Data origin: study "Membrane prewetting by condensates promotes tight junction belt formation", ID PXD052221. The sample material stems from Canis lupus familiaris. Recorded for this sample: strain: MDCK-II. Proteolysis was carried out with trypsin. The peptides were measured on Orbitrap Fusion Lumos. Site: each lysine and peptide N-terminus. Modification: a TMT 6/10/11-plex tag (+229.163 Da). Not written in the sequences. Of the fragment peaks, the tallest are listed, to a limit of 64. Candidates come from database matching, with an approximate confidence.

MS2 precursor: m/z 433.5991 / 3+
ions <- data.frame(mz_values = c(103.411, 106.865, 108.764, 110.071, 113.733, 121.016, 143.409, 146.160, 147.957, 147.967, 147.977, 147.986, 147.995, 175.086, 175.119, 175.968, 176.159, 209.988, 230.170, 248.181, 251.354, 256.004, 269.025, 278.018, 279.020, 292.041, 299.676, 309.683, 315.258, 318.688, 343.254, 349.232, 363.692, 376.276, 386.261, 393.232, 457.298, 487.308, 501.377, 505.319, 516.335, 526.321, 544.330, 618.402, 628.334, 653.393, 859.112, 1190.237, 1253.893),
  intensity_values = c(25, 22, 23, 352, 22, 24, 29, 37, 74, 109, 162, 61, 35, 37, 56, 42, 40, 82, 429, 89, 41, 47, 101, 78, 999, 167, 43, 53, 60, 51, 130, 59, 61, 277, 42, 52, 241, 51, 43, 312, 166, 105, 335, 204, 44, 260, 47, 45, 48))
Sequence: INSHLEK (secure)
Modifications: only the fixed ones | Molecular formula: C52[13C]8H101N13[15N]2O16 | Share of listed intensity explained: 45% | Backbone bonds with an ion: 6 of 6 | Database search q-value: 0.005 | Order not shown by the fragments: none
Fragment assignments: 110.071 [immonium H] | 230.170 [cleaved tag] | 315.258 [a1] | 343.254 [b1] | 376.276 [y1] | 457.298 [b2] | 487.308 [y2-H2O] | 505.319 [y2] | 516.335 [a3] | 526.321 [b3-H2O] | 544.330 [b3] | 618.402 [y3]